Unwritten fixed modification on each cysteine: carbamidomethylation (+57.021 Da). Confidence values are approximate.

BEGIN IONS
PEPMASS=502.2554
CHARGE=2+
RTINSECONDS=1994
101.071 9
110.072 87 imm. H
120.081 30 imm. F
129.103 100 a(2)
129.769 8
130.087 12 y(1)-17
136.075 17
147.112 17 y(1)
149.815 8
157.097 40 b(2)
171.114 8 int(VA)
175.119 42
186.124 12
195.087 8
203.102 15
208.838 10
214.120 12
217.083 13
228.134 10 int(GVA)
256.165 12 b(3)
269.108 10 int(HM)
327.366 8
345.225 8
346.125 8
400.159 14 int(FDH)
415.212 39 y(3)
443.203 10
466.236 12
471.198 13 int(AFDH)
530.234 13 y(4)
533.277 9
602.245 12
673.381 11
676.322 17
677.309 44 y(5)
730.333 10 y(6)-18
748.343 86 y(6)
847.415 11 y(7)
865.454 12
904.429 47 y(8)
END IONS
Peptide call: VGVAFDHMK
Conf.: 99%
Also possible: none
PTMs: none
Monoisotopic mass: 1002.4957 Da
Cleavages seen: 7 of 8
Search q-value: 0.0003
Measured neutral mass: 1002.496 Da

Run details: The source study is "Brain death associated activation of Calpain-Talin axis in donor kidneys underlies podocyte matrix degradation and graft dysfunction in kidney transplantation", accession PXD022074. Sample origin: Homo sapiens. Sample conditions: run type: fraction series; material: kidney cortex biopsy, pooled; fraction: gel slice 08. Digested with trypsin. Instrument | Q Exactive HF.